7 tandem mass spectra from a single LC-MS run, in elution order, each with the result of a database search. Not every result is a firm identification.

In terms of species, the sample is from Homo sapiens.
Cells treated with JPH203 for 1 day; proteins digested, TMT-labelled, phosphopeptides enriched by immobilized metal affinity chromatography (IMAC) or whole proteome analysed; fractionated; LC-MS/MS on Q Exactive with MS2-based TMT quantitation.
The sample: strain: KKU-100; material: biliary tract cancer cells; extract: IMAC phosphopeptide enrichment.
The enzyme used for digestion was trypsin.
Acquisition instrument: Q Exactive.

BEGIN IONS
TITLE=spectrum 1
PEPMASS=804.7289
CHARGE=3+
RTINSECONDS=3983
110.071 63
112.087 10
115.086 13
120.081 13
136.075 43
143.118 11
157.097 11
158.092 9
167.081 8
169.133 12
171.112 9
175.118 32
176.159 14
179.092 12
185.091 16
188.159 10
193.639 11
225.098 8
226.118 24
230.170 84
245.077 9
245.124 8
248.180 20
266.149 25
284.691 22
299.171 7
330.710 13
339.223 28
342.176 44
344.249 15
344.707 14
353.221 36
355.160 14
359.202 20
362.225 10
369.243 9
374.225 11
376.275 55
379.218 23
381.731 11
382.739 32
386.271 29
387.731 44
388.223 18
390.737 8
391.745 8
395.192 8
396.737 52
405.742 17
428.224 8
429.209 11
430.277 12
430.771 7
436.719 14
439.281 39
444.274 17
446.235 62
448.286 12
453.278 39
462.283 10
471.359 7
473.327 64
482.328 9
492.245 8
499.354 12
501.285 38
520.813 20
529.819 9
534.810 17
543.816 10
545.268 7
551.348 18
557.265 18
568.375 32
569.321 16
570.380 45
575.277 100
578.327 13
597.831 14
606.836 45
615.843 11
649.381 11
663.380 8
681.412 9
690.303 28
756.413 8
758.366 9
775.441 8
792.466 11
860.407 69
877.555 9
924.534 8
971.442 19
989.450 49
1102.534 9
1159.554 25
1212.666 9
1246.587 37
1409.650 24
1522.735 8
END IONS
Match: [TMT6plex]-RIS[Phospho]HSLYSGIEGLDESPSR
Certainty: 95%
Organism: Homo sapiens
Ions assigned: 175.118 = y1+, 359.202 = y3+, 446.235 = y4+, 575.277 = y5+, 690.303 = y6+, 860.407 = y8+, 989.450 = y9+, 1102.534 = y10+, 1159.554 = y11+, 1246.587 = y12+, 1409.650 = y13+, 1522.735 = y14+, 386.271 = b1+, 193.639 = b1++, 499.354 = b2+, 158.092 = y1-NH3+, 245.124 = y2-NH3+, 342.176 = y3-NH3+, 428.224 = y4-H2O+, 429.209 = y4-NH3+, 557.265 = y5-H2O+, 971.442 = y9-H2O+, 482.328 = b2-NH3+, 568.375 = b3-H3PO4+, 284.691 = b3-H3PO4++, 353.221 = b4-H3PO4++, 792.466 = b5-H3PO4+, 396.737 = b5-H3PO4++, 436.719 = b5-H2O++, 453.278 = b6-H3PO4++, 534.810 = b7-H3PO4++, 578.327 = b8-H3PO4++, 1212.666 = b9-H3PO4+, 606.836 = b9-H3PO4++, 663.380 = b10-H3PO4++, 756.413 = b12-H3PO4++, 471.359 = a2+, 143.118 = internal GI-CO, 157.097 = internal SP-CO, 167.081 = internal SP-H2O, 171.112 = internal GI, 185.091 = internal SP, 225.098 = internal HS, 245.077 = internal DE, 110.071 = imm H, 112.087 = imm R-NH3, 136.075 = imm Y, 230.170 = cleaved tag

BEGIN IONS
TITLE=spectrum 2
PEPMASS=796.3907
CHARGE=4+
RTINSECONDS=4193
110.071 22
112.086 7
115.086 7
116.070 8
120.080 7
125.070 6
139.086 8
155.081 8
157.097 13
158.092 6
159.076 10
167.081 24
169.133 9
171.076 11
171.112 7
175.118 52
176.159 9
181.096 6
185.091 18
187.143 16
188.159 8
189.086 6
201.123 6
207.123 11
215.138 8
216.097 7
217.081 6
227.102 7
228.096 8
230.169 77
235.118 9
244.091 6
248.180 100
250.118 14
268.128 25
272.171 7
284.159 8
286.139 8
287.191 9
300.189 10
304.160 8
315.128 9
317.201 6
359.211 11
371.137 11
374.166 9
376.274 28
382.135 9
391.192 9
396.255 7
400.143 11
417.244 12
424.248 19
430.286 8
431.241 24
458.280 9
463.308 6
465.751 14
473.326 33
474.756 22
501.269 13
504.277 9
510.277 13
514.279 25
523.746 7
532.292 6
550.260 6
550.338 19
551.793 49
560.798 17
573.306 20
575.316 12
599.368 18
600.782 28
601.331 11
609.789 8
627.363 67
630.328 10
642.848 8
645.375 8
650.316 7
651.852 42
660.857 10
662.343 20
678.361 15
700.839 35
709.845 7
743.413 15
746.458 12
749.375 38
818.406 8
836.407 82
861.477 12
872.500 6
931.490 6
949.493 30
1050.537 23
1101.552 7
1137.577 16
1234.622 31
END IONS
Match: [TMT6plex]-SQS[Phospho]LPHSATVTLGGTSDPSTLSSSALSER
Certainty: 55%
Not ruled out: [TMT6plex]-SQSLPHS[Phospho]ATVTLGGTSDPSTLSSSALSER - 40%
Organism: Homo sapiens
Ions assigned (top candidate): 175.118 = y1+, 304.160 = y2+, 391.192 = y3+, 504.277 = y4+, 575.316 = y5+, 662.343 = y6+, 749.375 = y7+, 836.407 = y8+, 949.493 = y9+, 1050.537 = y10+, 1137.577 = y11+, 1234.622 = y12+, 317.201 = b1+, 523.746 = b7++, 609.789 = b9++, 709.845 = b11++, 158.092 = y1-NH3+, 374.166 = y3-NH3+, 514.279 = b3-H3PO4+, 627.363 = b4-H3PO4+, 861.477 = b6-H3PO4+, 431.241 = b6-H3PO4++, 474.756 = b7-H3PO4++, 510.277 = b8-H3PO4++, 550.260 = b8-H2O++, 560.798 = b9-H3PO4++, 600.782 = b9-H2O++, 650.316 = b10-H2O++, 660.857 = b11-H3PO4++, 700.839 = b11-H2O++, 157.097 = internal PS-CO, 159.076 = internal SA, 167.081 = internal PS-H2O, 171.076 = internal TS-H2O, 171.112 = internal LG, 185.091 = internal PS, 187.143 = internal TL-CO, 189.086 = internal TS, 201.123 = internal TV, 207.123 = internal PH-CO, 215.138 = internal TL, 216.097 = internal GGT, 217.081 = internal SE, 235.118 = internal PH, 268.128 = internal PST-H2O, 286.139 = internal PST, 110.071 = imm H, 112.086 = imm R-NH3, 230.169 = cleaved tag

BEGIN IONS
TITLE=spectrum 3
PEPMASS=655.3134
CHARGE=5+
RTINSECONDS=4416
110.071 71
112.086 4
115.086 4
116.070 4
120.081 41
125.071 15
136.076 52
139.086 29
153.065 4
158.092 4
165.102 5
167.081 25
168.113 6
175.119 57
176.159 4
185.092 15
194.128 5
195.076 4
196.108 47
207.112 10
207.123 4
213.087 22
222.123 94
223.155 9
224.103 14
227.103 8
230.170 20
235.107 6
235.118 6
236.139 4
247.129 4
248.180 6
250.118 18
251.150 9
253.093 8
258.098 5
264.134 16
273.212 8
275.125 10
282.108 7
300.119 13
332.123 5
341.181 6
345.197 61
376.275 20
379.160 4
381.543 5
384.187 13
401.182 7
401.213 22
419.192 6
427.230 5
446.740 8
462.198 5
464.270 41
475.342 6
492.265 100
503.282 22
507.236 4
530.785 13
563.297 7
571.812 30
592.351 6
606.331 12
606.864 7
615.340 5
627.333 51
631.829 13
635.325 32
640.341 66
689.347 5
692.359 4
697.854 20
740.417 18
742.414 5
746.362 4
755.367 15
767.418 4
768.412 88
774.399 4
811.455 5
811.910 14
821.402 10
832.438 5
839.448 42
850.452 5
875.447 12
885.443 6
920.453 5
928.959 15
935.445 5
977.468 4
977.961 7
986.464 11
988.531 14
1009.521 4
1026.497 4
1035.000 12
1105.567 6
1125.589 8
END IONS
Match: [TMT6plex]-DFYLATS[Phospho]PPDSFLDDHHLTRPHPER
Certainty: 90%
Not ruled out: [TMT6plex]-DFYLAT[Phospho]SPPDSFLDDHHLTRPHPER - 10%
Organism: Homo sapiens
Ions assigned (top candidate): 175.119 = y1+, 401.213 = y3+, 635.325 = y5+, 446.740 = y7++, 503.282 = y8++, 571.812 = y9++, 381.543 = y9+++, 640.341 = y10++, 427.230 = y10+++, 697.854 = y11++, 755.367 = y12++, 811.910 = y13++, 885.443 = y14++, 928.959 = y15++, 1035.000 = y17++, 345.197 = b1+, 492.265 = b2+, 768.412 = b4+, 839.448 = b5+, 158.092 = y1-NH3+, 384.187 = y3-NH3+, 774.399 = y6-NH3+, 875.447 = y7-NH3+, 988.531 = y8-NH3+, 1125.589 = y9-NH3+, 563.297 = y9-NH3++, 631.829 = y10-NH3++, 689.347 = y11-NH3++, 746.362 = y12-H2O++, 920.453 = y15-NH3++, 977.468 = y16-H2O++, 977.961 = y16-NH3++, 1009.521 = b7-H3PO4+, 464.270 = a2+, 627.333 = a3+, 740.417 = a4+, 811.455 = a5+, 185.092 = internal PD-CO, 207.112 = internal SF-CO, 207.123 = internal PH-CO, 213.087 = internal PD, 223.155 = internal HL-CO, 227.103 = internal PE, 235.107 = internal SF, 235.118 = internal PH, 247.129 = internal HH-CO, 251.150 = internal HL, 253.093 = internal DH, 275.125 = internal HH, 282.108 = internal PDS-H2O, 300.119 = internal PDS, 110.071 = imm H, 112.086 = imm R-NH3, 120.081 = imm F, 136.076 = imm Y, 230.170 = cleaved tag

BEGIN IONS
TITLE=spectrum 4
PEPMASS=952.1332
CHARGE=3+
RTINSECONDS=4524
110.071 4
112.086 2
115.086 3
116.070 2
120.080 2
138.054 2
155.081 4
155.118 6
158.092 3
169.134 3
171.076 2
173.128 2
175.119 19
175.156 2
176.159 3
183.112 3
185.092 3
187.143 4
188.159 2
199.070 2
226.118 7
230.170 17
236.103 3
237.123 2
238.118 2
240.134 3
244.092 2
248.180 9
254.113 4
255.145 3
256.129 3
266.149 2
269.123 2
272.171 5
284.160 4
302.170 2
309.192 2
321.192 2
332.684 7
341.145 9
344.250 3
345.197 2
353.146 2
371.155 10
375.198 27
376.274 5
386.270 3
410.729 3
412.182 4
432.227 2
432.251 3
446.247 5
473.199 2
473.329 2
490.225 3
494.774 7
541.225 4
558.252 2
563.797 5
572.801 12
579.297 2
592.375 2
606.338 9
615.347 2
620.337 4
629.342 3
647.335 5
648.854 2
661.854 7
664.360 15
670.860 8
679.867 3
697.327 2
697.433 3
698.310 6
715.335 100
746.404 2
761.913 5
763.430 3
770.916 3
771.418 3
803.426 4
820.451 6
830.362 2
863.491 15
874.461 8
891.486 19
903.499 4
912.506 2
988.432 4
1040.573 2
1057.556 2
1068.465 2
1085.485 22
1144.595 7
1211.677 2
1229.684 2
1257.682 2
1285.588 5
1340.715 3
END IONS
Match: [TMT6plex]-RYDVGAPSS[Phospho]ITISLPGTDPQDAER
Certainty: 70%
Not ruled out: [TMT6plex]-RYDVGAPS[Phospho]SITISLPGTDPQDAER - 30%
Organism: Homo sapiens
Ions assigned (top candidate): 175.119 = y1+, 375.198 = y3+, 490.225 = y4+, 715.335 = y6+, 830.362 = y7+, 988.432 = y9+, 1085.485 = y10+, 386.270 = b1+, 664.360 = b3+, 332.684 = b3++, 763.430 = b4+, 820.451 = b5+, 410.729 = b5++, 891.486 = b6+, 446.247 = b6++, 494.774 = b7++, 158.092 = y1-NH3+, 473.199 = y4-NH3+, 697.327 = y6-H2O+, 698.310 = y6-NH3+, 1068.465 = y10-NH3+, 647.335 = b3-NH3+, 746.404 = b4-NH3+, 803.426 = b5-NH3+, 874.461 = b6-NH3+, 1057.556 = b8-H2O+, 1144.595 = b9-H3PO4+, 572.801 = b9-H3PO4++, 1257.682 = b10-H3PO4+, 629.342 = b10-H3PO4++, 679.867 = b11-H3PO4++, 863.491 = a6+, 155.081 = internal PG, 185.092 = internal PS, 226.118 = internal PQ, 238.118 = internal APS-H2O, 244.092 = internal QD, 256.129 = internal APS, 284.160 = internal TIS-H2O, 302.170 = internal TIS, 341.145 = internal DPQ, 371.155 = internal PGTD, 412.182 = internal PQDA, 541.225 = internal PQDAE, 112.086 = imm R-NH3, 230.170 = cleaved tag

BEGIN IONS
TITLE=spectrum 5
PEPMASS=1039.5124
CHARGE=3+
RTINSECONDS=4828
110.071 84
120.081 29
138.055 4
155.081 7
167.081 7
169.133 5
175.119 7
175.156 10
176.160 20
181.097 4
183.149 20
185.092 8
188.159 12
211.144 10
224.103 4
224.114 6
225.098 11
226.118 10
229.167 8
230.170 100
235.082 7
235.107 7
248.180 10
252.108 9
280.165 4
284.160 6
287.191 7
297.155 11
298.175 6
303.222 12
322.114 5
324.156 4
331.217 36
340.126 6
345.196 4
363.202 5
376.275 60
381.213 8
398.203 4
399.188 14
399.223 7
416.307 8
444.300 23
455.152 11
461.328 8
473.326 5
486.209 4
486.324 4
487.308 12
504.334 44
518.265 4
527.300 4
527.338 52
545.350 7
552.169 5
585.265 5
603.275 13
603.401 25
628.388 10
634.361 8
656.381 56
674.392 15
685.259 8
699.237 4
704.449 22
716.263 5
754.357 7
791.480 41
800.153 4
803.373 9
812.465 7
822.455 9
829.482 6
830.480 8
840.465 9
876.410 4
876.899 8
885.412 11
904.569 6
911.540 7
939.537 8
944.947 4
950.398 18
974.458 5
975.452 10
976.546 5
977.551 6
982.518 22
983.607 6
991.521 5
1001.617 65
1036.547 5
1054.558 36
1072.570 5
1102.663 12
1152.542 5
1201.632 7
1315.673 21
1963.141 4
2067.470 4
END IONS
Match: [TMT6plex]-TLTEPS[Phospho]VDFNHSDDFTPISTVQK[TMT6plex]
Certainty: 95%
Organism: Homo sapiens
Ions assigned: 376.275 = y1+, 504.334 = y2+, 603.401 = y3+, 704.449 = y4+, 791.480 = y5+, 904.569 = y6+, 1001.617 = y7+, 1102.663 = y8+, 331.217 = b1+, 444.300 = b2+, 545.350 = b3+, 674.392 = b4+, 1152.542 = b8+, 486.324 = y2-H2O+, 487.308 = y2-NH3+, 983.607 = y7-H2O+, 527.338 = b3-H2O+, 656.381 = b4-H2O+, 840.465 = b6-H3PO4+, 939.537 = b7-H3PO4+, 1054.558 = b8-H3PO4+, 1201.632 = b9-H3PO4+, 1315.673 = b10-H3PO4+, 885.412 = b14-H3PO4++, 303.222 = a1+, 416.307 = a2+, 183.149 = internal PI-CO, 211.144 = internal PI, 224.114 = internal NH-CO, 225.098 = internal HS, 252.108 = internal NH, 280.165 = internal PIS-H2O, 298.175 = internal PIS, 322.114 = internal HSD-H2O, 340.126 = internal HSD, 399.223 = internal TPIS, 455.152 = internal HSDD, 486.209 = internal FNHS, 110.071 = imm H, 120.081 = imm F, 230.170 = cleaved tag

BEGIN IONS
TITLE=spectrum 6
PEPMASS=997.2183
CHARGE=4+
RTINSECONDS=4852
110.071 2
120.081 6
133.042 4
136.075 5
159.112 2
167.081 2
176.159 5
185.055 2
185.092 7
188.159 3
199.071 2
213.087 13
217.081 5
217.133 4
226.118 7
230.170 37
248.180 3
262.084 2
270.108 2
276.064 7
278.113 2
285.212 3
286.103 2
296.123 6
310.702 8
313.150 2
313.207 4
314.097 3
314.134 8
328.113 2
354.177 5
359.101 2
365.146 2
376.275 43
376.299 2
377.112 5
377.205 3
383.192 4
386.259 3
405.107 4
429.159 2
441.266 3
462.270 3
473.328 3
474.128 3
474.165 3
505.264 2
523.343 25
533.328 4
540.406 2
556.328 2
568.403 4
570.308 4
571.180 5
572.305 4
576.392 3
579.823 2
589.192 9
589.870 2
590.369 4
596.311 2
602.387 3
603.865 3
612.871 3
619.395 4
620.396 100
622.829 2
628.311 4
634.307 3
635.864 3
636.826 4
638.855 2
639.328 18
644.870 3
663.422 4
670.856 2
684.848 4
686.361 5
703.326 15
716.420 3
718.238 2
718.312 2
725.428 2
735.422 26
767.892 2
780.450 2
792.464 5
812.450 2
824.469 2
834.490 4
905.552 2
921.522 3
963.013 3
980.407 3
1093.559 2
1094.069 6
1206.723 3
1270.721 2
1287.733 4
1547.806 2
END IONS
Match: [TMT6plex]-M[Oxidation]QES[Phospho]PK[TMT6plex]LPQQSYNFDPDTC[Carbamidomethyl]DESVDPFK[TMT6plex]
Certainty: 99%
Organism: Homo sapiens
Ions assigned: 376.275 = y1+, 523.343 = y2+, 620.396 = y3+, 310.702 = y3++, 735.422 = y4+, 834.490 = y5+, 921.522 = y6+, 377.205 = b1+, 505.264 = b2+, 634.307 = b3+, 628.311 = b6++, 684.848 = b7++, 602.387 = y3-H2O+, 441.266 = b2-CH4SO+, 570.308 = b3-CH4SO+, 703.326 = b4-H3PO4+, 1270.721 = b7-H3PO4+, 635.864 = b7-H3PO4++, 812.450 = b10-H3PO4++, 185.092 = internal DP-CO, 199.071 = internal DT-H2O, 213.087 = internal DP, 217.081 = internal DT, 226.118 = internal PQ, 262.084 = internal TC[Carbamidomethyl], 276.064 = internal C[Carbamidomethyl]D, 278.113 = internal YN, 296.123 = internal PDT-H2O, 314.134 = internal PDT, 328.113 = internal DPD, 354.177 = internal PQQ, 359.101 = internal DTC[Carbamidomethyl]-H2O, 365.146 = internal SYN, 377.112 = internal DTC[Carbamidomethyl], 405.107 = internal C[Carbamidomethyl]DE, 429.159 = internal DPDT, 474.165 = internal PDTC[Carbamidomethyl], 568.403 = internal PK[TMT6plex]L, 589.192 = internal PDTC[Carbamidomethyl]D, 718.238 = internal PDTC[Carbamidomethyl]DE, 718.312 = internal PQQSYN, 120.081 = imm F, 133.042 = imm C(cam), 136.075 = imm Y, 230.170 = cleaved tag

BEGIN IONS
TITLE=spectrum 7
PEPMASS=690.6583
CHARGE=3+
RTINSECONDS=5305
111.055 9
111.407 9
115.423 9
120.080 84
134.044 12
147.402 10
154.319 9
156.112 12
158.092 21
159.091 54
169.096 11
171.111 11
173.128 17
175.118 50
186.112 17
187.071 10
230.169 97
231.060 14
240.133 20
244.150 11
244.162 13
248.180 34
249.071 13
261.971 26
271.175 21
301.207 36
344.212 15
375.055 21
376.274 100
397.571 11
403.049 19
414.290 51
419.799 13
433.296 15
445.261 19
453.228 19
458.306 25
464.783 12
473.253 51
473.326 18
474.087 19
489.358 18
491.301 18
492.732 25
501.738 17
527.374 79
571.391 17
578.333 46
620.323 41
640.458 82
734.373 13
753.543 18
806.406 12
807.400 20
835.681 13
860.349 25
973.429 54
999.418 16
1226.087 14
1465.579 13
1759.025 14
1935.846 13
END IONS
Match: [TMT6plex]-NEFWFS[Phospho]DGSLSDK[TMT6plex]
Certainty: 65%
Not ruled out: [TMT6plex]-NEFWFSDGS[Phospho]LSDK[TMT6plex] - 30%
Organism: Homo sapiens
Ions assigned (top candidate): 376.274 = y1+, 491.301 = y2+, 578.333 = y3+, 344.212 = b1+, 473.253 = b2+, 620.323 = b3+, 806.406 = b4+, 445.261 = a2+, 120.080 = imm F, 159.091 = imm W, 230.169 = cleaved tag